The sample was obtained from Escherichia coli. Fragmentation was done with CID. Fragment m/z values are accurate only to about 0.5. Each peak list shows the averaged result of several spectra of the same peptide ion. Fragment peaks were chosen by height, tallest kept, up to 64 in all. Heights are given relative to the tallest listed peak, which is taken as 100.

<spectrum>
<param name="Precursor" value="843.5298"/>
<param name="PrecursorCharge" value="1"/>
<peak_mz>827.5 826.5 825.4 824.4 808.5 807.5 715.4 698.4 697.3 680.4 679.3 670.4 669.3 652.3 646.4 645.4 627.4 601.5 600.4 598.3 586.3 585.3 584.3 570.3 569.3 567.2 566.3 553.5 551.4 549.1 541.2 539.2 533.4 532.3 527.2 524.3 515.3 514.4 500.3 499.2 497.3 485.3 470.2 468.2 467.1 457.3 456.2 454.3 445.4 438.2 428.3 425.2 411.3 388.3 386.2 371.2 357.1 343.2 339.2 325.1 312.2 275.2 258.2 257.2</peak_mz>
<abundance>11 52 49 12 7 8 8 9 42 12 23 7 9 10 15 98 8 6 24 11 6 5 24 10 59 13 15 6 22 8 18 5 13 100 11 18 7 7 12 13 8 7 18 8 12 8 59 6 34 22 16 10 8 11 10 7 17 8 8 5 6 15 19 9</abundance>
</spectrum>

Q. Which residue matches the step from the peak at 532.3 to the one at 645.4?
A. gap=113.1; residue=leucine or isoleucine (L/I); residue mass=113.1

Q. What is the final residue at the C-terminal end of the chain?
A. K = lysine.

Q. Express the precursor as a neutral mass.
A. 842.523 Da. Working: subtract the proton mass 1.00728 from the m/z, then multiply by 1.

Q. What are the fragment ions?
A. 275.2 y2; 388.3 y3; 445.4 y4; 532.3 y5; 645.4 y6; 456.2 b5; 569.3 b6; 697.3 b7; 257.2 y2-18; 438.2 b5-18; 551.4 b6-18; 679.3 b7-18; 428.3 a5 or y4-17; 825.4 p-18; 826.5 p-17; 457.3 b5 13C; 533.4 y5 13C; 570.3 b6 13C; 646.4 y6 13C; 680.4 b7-18 13C; 698.4 b7 13C

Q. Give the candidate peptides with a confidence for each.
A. VVISGLQK
Probability correct: 99%

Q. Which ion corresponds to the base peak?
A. Assignment for m/z 532.3: y5, i.e. the last 5 residues (SGLQK), charge 1+.

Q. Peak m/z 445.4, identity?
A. m/z 445.4 is due to y4, that is, the last 4 residues (GLQK), charge 1+.